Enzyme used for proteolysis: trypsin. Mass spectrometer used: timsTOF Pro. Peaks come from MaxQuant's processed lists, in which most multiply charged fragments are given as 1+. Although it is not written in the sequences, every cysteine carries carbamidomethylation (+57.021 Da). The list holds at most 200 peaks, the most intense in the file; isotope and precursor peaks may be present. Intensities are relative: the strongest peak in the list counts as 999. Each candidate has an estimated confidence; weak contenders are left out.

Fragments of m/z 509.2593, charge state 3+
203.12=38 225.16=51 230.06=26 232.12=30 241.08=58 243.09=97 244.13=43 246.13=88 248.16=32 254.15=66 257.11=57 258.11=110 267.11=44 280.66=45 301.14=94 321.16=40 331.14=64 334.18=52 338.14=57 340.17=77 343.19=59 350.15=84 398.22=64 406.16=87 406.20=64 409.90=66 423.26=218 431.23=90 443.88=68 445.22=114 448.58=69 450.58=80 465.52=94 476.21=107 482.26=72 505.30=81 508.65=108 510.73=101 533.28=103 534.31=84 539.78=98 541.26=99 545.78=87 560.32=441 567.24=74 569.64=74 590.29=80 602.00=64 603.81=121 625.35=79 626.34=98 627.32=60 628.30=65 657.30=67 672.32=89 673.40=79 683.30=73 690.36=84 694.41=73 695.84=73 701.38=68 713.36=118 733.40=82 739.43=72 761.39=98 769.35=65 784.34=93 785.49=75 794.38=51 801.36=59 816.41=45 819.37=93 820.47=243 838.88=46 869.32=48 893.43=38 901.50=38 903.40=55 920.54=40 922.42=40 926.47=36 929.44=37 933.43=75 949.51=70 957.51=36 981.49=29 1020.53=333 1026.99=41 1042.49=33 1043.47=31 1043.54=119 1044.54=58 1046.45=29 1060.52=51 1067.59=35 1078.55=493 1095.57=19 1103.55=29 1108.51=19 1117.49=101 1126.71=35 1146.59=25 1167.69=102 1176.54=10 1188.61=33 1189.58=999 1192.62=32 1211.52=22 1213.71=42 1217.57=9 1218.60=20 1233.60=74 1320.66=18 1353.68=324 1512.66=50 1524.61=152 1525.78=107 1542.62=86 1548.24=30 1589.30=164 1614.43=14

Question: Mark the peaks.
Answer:
m/z 423.26: y3
m/z 560.32: y4
m/z 280.66: y4++
m/z 673.40: y5
m/z 820.47: y6
m/z 949.51: y7
m/z 1078.55: y8
m/z 539.78: y8++
m/z 603.81: y9++
m/z 1353.68: y10
m/z 1188.61: y9-H2O
m/z 1189.58: y9-NH3
m/z 398.22: internal-FIH
m/z 406.16: internal-EEF
m/z 476.21: internal-AFQE

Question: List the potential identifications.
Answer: TAFQEEFIHYLK
Assignment confidence: confident
Other possibilities: none close

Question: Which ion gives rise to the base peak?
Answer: The peak at m/z 1189.58 is the ion y9-NH3, which here means the last 9 residues (QEEFIHYLK), charge 1+ after loss of ammonia.

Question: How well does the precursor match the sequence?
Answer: The error is -3.4 ppm relative to the theoretical m/z of 509.2610.

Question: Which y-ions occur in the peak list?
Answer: y3, y4, y5, y6, y7, y8, y9 and y10.

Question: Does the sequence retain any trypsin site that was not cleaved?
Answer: There are none.